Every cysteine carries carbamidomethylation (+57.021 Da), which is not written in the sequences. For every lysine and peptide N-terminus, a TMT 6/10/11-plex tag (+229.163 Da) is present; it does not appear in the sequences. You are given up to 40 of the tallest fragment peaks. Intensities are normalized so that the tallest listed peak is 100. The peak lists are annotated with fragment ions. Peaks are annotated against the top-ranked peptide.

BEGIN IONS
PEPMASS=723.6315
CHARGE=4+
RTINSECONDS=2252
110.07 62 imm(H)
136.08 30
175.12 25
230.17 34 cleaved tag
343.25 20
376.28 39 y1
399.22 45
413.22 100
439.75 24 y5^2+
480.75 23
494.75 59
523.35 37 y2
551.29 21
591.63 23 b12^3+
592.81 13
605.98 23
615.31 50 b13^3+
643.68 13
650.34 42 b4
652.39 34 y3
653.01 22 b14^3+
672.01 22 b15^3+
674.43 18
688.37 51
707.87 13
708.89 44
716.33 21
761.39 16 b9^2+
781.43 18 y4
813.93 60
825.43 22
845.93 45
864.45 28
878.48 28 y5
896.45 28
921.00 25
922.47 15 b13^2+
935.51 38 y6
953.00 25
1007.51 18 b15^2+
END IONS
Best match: ASFN(deam)HFDKDHGGALGPEEFK
Estimated confidence: 95%
PTMs: deamidation on N4
Formula: C123[13C]12H198N29[15N]3O38
Precursor mass error: +3.8 ppm
Cleavages seen: 10 of 19

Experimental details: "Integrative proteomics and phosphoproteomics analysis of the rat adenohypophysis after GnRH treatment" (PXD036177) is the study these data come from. Biological source: Rattus norvegicus. Enzyme: trypsin. The spectra come from Q Exactive HF, and fragmentation was by HCD.